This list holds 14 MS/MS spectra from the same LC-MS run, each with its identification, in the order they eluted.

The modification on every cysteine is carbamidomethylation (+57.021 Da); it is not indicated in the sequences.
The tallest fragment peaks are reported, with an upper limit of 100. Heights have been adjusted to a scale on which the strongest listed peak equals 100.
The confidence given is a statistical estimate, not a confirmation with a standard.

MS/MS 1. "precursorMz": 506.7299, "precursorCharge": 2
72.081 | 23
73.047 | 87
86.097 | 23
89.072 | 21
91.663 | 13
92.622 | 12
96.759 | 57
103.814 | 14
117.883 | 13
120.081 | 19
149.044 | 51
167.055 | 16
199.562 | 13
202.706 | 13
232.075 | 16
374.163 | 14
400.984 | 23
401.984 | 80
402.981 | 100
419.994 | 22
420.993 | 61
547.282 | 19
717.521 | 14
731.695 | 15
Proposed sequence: ACSFVGERS (90%)
Precursor neutral mass: 1011.445 Da
Fragment matches: 547.282 -> y(5), 232.075 -> b(2), 374.163 -> y(3)-NH3, 72.081 -> imm. V, 120.081 -> imm. F

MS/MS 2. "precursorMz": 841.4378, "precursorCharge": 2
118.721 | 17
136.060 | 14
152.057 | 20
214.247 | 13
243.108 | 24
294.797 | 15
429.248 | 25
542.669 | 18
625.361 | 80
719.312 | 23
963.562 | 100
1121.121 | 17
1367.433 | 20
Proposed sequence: NQNSFQPIQPVGPQK (90%)
Precursor neutral mass: 1680.861 Da
Fragment matches: 429.248 -> y(4), 625.361 -> y(6), 963.562 -> y(9), 243.108 -> b(2), 719.312 -> b(6)

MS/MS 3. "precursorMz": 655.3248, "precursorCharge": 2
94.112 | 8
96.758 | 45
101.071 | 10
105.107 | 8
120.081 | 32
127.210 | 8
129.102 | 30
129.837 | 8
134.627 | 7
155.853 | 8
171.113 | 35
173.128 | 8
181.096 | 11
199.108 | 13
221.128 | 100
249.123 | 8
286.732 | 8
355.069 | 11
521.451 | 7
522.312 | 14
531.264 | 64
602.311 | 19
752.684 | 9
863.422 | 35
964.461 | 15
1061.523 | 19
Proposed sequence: TFPTFNPATGEK (90%)
Precursor neutral mass: 1308.635 Da
Fragment matches: 602.311 -> y(6), 863.422 -> y(8), 964.461 -> y(9), 1061.523 -> y(10), 531.264 -> y(10) 2+, 249.123 -> b(2), 129.102 -> y(1)-H2O, 221.128 -> a(2), 171.113 -> int(PT-CO), 181.096 -> int(PT-H2O), 199.108 -> int(PT), 120.081 -> imm. F

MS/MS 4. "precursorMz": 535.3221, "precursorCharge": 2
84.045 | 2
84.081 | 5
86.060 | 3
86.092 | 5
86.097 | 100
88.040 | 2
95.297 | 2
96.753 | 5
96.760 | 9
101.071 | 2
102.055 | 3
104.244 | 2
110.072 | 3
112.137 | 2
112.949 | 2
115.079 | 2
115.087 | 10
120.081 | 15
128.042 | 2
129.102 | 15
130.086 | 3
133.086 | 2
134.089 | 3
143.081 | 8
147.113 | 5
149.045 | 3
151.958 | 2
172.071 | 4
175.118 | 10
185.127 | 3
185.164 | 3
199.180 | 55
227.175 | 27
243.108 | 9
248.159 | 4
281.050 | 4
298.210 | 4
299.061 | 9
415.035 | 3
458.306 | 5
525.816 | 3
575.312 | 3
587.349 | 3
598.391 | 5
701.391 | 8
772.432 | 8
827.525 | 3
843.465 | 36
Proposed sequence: LLAANEGIIR (99%)
Precursor neutral mass: 1068.630 Da
Fragment matches: 175.118 -> y(1), 458.306 -> y(4), 587.349 -> y(5), 701.391 -> y(6), 772.432 -> y(7), 843.465 -> y(8), 227.175 -> b(2), 298.210 -> b(3), 199.180 -> a(2), 115.087 -> int(AA-CO), 143.081 -> int(AA), 185.127 -> int(LA), 84.045 -> imm. E-H2O, 86.097 -> imm. L/I, 102.055 -> imm. E

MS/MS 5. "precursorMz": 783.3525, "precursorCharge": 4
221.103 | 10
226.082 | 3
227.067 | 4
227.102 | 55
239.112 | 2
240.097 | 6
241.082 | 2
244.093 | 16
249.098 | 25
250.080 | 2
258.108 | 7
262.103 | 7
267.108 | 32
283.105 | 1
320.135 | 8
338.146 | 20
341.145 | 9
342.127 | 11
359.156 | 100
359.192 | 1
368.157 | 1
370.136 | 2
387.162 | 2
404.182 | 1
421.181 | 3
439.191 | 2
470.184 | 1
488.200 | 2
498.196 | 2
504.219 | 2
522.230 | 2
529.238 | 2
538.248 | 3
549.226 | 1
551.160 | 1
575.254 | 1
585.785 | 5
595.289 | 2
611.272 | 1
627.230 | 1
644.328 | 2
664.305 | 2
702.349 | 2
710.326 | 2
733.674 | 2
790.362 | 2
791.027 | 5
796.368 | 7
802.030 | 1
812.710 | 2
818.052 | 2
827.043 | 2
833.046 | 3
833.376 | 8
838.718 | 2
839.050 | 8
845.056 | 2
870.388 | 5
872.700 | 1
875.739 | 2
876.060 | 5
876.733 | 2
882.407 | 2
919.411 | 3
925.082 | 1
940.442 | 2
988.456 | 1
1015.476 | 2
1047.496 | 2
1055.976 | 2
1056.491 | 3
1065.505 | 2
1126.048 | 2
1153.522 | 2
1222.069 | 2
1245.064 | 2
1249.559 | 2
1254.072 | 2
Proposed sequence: EHATTAAQQHLVDQM[Oxidation]QHSVSGNQQEPEN (90%)
Precursor neutral mass: 3129.381 Da
Fragment matches: 262.103 -> y(2), 359.156 -> y(3), 488.200 -> y(4), 267.108 -> b(2), 338.146 -> b(3), 439.191 -> b(4), 611.272 -> b(6), 538.248 -> b(10) 2+, 644.328 -> b(12) 2+, 1015.476 -> b(18) 2+, 710.326 -> b(19) 3+, 796.368 -> b(22) 3+, 839.050 -> b(23) 3+, 244.093 -> y(2)-H2O, 341.145 -> y(3)-H2O, 342.127 -> y(3)-NH3, 470.184 -> y(4)-H2O, 249.098 -> b(2)-H2O, 320.135 -> b(3)-H2O, 421.181 -> b(4)-H2O, 522.230 -> b(5)-H2O, 664.305 -> b(7)-H2O, 529.238 -> b(10)-H2O 2+, 585.785 -> b(11)-H2O 2+, 1055.976 -> b(19)-H2O 2+, 1056.491 -> b(19)-NH3 2+, 1249.559 -> b(23)-NH3 2+, 239.112 -> a(2), 227.102 -> int(EP), 240.097 -> int(QE-H2O), 258.108 -> int(QE), 387.162 -> int(SGNQ)

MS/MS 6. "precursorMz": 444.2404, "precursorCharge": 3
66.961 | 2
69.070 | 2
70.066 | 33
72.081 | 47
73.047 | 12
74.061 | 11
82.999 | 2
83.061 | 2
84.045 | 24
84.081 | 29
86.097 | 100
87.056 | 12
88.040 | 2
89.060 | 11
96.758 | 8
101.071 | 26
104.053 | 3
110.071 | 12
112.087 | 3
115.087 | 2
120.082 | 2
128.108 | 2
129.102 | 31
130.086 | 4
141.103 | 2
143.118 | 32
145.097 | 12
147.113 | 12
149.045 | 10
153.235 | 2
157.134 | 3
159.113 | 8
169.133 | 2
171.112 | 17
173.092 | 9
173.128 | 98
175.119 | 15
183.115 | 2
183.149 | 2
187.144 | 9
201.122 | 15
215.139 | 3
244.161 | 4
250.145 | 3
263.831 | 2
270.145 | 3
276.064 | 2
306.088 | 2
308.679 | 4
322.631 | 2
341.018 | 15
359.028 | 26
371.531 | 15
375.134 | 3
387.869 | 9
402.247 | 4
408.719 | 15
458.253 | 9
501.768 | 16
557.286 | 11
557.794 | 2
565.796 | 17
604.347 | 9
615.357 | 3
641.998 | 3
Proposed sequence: SLQSVAEERVGR (99%)
Precursor neutral mass: 1329.699 Da
Fragment matches: 175.119 -> y(1), 244.161 -> y(4) 2+, 308.679 -> y(5) 2+, 408.719 -> y(7) 2+, 458.253 -> y(8) 2+, 501.768 -> y(9) 2+, 565.796 -> y(10) 2+, 201.122 -> b(2), 557.286 -> y(10)-NH3 2+, 183.115 -> b(2)-H2O, 173.128 -> a(2), 143.118 -> int(VA-CO), 171.112 -> int(VA), 72.081 -> imm. V, 84.045 -> imm. E-H2O, 86.097 -> imm. L/I, 101.071 -> imm. Q, 112.087 -> imm. R-NH3

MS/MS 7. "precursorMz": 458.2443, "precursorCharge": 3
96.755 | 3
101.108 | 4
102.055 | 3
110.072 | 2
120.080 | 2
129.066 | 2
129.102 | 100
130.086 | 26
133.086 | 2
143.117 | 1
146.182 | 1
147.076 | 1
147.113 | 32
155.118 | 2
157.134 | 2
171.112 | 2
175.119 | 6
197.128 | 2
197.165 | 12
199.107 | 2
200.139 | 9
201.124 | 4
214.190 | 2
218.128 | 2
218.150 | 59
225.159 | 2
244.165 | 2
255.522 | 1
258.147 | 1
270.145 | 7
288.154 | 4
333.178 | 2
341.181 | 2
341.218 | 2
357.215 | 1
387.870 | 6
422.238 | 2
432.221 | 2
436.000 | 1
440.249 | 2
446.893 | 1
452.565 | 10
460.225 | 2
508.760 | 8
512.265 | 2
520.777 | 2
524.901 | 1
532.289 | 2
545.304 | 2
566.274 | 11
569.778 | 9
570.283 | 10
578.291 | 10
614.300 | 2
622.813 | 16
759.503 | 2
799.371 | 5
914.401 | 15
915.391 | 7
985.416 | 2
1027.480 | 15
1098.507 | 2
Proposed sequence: KIDNDRLANDAK (99%)
Precursor neutral mass: 1371.711 Da
Fragment matches: 147.113 -> y(1), 218.150 -> y(2), 333.178 -> y(3), 508.760 -> y(9) 2+, 566.274 -> y(10) 2+, 622.813 -> y(11) 2+, 357.215 -> b(3), 520.777 -> b(9) 2+, 578.291 -> b(10) 2+, 129.102 -> y(1)-H2O, 130.086 -> y(1)-NH3, 200.139 -> y(2)-H2O, 201.124 -> y(2)-NH3, 614.300 -> y(11)-NH3 2+, 225.159 -> b(2)-NH3, 512.265 -> b(9)-NH3 2+, 569.778 -> b(10)-NH3 2+, 101.108 -> a(1), 214.190 -> a(2), 452.565 -> parent-NH3 3+, 570.283 -> b(10)-NH3 2+ isotope

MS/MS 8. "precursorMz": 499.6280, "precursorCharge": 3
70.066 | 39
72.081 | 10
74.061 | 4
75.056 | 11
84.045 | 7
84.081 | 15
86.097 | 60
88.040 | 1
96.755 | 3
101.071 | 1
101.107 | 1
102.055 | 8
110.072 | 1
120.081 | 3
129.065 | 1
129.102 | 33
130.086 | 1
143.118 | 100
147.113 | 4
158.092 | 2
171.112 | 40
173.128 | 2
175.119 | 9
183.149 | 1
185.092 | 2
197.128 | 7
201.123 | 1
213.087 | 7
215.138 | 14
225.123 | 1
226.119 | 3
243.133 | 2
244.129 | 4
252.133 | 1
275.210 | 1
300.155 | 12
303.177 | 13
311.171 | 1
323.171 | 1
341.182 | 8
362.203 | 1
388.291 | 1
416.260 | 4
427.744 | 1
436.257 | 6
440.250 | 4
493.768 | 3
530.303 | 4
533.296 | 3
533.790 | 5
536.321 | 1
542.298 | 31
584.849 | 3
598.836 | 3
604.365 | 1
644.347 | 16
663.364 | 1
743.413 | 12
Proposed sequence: QSLPPGLTVTDIKK (90%)
Precursor neutral mass: 1495.862 Da
Fragment matches: 147.113 -> y(1), 74.061 -> y(1) 2+, 275.210 -> y(2), 388.291 -> y(3), 604.365 -> y(5), 536.321 -> y(10) 2+, 584.849 -> y(11) 2+, 129.102 -> y(1)-H2O, 130.086 -> y(1)-NH3, 311.171 -> b(3)-H2O, 101.071 -> a(1), 252.133 -> int(PPG), 70.066 -> imm. P, 72.081 -> imm. V, 84.045 -> imm. Q-NH3, 84.081 -> imm. K-NH3, 86.097 -> imm. L/I, 88.040 -> imm. D, 101.107 -> imm. K
Another precursor seems to contribute: GIELPDKVNNIGAR, charge 3, m/z 499.28; its peaks: 171.112 -> b(2), 175.119 -> y(1), 300.155 -> b(3), 303.177 -> y(3), 416.260 -> y(4), 530.303 -> y(5), 644.347 -> y(6), 743.413 -> y(7)

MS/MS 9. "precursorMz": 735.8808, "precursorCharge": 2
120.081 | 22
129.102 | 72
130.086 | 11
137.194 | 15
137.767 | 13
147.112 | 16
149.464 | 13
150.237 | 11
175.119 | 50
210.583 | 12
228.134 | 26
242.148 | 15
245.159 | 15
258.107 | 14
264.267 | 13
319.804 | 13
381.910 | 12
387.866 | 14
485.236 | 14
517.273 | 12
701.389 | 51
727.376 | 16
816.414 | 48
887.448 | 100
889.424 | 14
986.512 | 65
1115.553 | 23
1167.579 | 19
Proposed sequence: GGLQEVADALQVDR (99%)
Precursor neutral mass: 1469.747 Da
Fragment matches: 175.119 -> y(1), 517.273 -> y(4), 701.389 -> y(6), 816.414 -> y(7), 887.448 -> y(8), 986.512 -> y(9), 1115.553 -> y(10), 228.134 -> b(3), 485.236 -> b(5), 727.376 -> parent-NH3 2+, 242.148 -> int(LQ), 258.107 -> int(QE)

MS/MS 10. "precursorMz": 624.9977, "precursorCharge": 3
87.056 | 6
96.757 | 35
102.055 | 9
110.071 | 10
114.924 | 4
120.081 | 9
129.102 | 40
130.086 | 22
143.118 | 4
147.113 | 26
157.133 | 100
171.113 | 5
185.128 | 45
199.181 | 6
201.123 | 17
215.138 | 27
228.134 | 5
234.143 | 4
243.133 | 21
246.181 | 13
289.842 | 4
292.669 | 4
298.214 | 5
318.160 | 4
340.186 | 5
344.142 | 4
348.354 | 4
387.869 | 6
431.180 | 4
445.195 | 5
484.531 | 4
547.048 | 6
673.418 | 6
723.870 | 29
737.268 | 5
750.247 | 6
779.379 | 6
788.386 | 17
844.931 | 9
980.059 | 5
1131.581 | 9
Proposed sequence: ALLESDIDDEVKAEVVK (90%)
Precursor neutral mass: 1871.971 Da
Fragment matches: 147.113 -> y(1), 246.181 -> y(2), 673.418 -> y(6), 1131.581 -> y(10), 723.870 -> y(13) 2+, 788.386 -> y(14) 2+, 844.931 -> y(15) 2+, 185.128 -> b(2), 298.214 -> b(3), 129.102 -> y(1)-H2O, 130.086 -> y(1)-NH3, 779.379 -> y(14)-H2O 2+, 157.133 -> a(2), 215.138 -> int(LE-CO), 243.133 -> int(LE), 344.142 -> int(DID), 431.180 -> int(SDID), 445.195 -> int(LESD), 102.055 -> imm. E

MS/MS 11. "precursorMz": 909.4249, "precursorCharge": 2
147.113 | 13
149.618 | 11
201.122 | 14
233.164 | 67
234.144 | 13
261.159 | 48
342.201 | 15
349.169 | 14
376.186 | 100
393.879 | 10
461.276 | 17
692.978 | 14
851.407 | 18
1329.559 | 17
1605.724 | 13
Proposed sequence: FLDLFDSENSTSIDSK (90%)
Precursor neutral mass: 1816.835 Da
Fragment matches: 147.113 -> y(1), 234.144 -> y(2), 349.169 -> y(3), 851.407 -> y(8), 1329.559 -> y(12), 261.159 -> b(2), 376.186 -> b(3), 233.164 -> a(2), 201.122 -> int(SI), 342.201 -> int(LDL)

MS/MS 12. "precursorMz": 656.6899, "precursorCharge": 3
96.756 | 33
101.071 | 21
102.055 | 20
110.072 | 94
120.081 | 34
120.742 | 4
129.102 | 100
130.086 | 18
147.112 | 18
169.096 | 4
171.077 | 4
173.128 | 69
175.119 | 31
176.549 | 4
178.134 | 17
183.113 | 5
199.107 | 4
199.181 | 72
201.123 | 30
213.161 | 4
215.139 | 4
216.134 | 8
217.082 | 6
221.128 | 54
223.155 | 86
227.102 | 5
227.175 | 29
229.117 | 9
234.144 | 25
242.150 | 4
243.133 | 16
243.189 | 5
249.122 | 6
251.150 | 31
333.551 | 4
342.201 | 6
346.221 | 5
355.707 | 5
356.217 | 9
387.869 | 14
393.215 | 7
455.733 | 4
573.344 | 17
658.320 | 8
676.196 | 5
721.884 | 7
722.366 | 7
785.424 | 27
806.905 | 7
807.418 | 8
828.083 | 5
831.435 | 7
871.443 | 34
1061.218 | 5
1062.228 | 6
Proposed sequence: IIEVAPAFNLDPDLRER (90%)
Precursor neutral mass: 1967.048 Da
Fragment matches: 175.119 -> y(1), 573.344 -> y(4), 785.424 -> y(6), 393.215 -> y(6) 2+, 871.443 -> y(15) 2+, 227.175 -> b(2), 356.217 -> b(3), 199.181 -> a(2), 342.201 -> int(IEV), 658.320 -> int(PAFNLD), 102.055 -> imm. E, 120.081 -> imm. F

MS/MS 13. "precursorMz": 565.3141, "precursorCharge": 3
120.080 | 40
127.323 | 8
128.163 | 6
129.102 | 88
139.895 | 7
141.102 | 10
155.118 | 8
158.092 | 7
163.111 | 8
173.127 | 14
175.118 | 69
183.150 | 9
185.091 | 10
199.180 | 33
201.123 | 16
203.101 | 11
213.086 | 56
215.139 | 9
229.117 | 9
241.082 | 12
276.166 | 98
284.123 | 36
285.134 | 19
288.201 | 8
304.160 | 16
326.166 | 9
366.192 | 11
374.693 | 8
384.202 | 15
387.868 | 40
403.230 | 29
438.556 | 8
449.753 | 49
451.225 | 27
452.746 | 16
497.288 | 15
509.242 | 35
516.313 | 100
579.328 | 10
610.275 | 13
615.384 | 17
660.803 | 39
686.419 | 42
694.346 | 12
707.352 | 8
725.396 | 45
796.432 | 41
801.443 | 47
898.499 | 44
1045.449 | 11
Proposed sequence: HFVLLDAPDAVLVER (99%)
Precursor neutral mass: 1692.920 Da
Fragment matches: 175.118 -> y(1), 304.160 -> y(2), 403.230 -> y(3), 516.313 -> y(4), 615.384 -> y(5), 686.419 -> y(6), 801.443 -> y(7), 898.499 -> y(8), 449.753 -> y(8) 2+, 285.134 -> b(2), 384.202 -> b(3), 497.288 -> b(4), 725.396 -> b(6), 796.432 -> b(7), 158.092 -> y(1)-NH3, 366.192 -> b(3)-H2O, 185.091 -> int(PD-CO), 201.123 -> int(LD-CO), 213.086 -> int(PD), 229.117 -> int(LD), 284.123 -> int(DAP), 120.080 -> imm. F

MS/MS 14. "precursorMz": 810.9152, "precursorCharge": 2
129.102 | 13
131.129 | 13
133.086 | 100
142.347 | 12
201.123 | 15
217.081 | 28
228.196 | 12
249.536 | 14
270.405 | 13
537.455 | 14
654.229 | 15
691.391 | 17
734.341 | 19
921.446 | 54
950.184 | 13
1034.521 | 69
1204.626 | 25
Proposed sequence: TDISGLIDDAFNLAR (90%)
Precursor neutral mass: 1619.816 Da
Fragment matches: 691.391 -> y(6), 921.446 -> y(8), 1034.521 -> y(9), 1204.626 -> y(11), 217.081 -> b(2), 201.123 -> int(IS)

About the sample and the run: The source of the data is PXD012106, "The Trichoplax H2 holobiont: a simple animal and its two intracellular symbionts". Taxonomy: Trichoplax sp. H2. Metaproteomics of whole Trichoplax H2 animals hosting two intracellular bacterial symbionts. Pooled samples of 10 or 30 individuals were analysed to characterise symbiont physiology. No experimental contrast between conditions is designed. Sample conditions: material: whole animals. Proteins were subjected to digestion with trypsin. MS/MS on Q Exactive, fragmentation by HCD.